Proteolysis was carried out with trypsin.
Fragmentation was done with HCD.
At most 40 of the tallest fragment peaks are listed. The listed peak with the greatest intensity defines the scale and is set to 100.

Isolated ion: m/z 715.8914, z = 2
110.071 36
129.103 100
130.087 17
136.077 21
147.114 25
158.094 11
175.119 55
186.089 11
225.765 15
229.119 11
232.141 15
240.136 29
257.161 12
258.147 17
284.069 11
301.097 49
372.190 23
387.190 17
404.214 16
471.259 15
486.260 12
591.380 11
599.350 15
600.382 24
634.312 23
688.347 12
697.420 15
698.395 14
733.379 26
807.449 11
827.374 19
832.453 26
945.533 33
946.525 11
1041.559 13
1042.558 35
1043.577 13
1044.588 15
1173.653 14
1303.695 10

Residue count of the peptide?
12 residues.

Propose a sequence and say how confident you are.
KEEVIVVTEQEK
Certainty: confident

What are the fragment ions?
147.114 is y1; 404.214 is y3; 634.312 is y5; 733.379 is y6; 832.453 is y7; 945.533 is y8; 1044.588 is y9; 1173.653 is y10; 258.147 is b2; 387.190 is b3; 486.260 is b4; 599.350 is b5; 698.395 is b6; 129.103 is y1-18; 130.087 is y1-17; 240.136 is b2-18

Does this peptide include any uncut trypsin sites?
1 in total, after K1.

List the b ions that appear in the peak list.
b2, b3, b4, b5 and b6.

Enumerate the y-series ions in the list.
y1, y3, y5, y6, y7, y8, y9 and y10.